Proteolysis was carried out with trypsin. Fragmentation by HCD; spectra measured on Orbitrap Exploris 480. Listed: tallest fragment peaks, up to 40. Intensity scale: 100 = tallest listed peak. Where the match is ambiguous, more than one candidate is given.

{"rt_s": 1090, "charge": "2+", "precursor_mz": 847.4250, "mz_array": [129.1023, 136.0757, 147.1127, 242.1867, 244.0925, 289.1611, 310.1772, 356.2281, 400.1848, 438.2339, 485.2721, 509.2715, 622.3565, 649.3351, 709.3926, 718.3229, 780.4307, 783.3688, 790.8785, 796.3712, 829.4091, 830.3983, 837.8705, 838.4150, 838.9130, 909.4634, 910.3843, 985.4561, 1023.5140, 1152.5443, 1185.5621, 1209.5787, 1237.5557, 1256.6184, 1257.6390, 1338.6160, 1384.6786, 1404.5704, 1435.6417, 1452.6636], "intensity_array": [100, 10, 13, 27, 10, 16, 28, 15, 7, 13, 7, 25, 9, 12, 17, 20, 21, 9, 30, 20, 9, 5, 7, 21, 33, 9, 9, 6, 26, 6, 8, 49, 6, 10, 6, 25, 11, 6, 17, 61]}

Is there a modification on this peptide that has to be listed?
No, none to report.

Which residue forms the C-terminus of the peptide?
That is lysine (K).

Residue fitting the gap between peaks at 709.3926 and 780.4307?
A gap of 71.0381 fits alanine (A), residue mass 71.0371.

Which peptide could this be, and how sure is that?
{"LKNEGENEASLAQYK": "99%"}

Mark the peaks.
* 129.1023 = y1-H2O
* 136.0757 = Y immonium
* 147.1127 = y1
* 242.1867 = b2
* 244.0925 = int(NE)
* 310.1772 = y2
* 356.2281 = b3
* 438.2339 = y3
* 485.2721 = b4
* 509.2715 = y4
* 622.3565 = y5
* 709.3926 = y6
* 718.3229 = y13-NH3(2+)
* 780.4307 = y7
* 790.8785 = y14(2+)
* 838.4150 = prec-H2O(2+)
* 838.9130 = prec-NH3(2+)
* 909.4634 = y8
* 985.4561 = b9
* 1023.5140 = y9
* 1152.5443 = y10
* 1185.5621 = b11
* 1209.5787 = y11
* 1256.6184 = b12
* 1338.6160 = y12
* 1384.6786 = b13
* 1435.6417 = y13-NH3
* 1452.6636 = y13

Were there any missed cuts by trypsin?
The peptide has 1, after K2.

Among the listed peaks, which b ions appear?
b2, b3, b4, b9, b11, b12 and b13.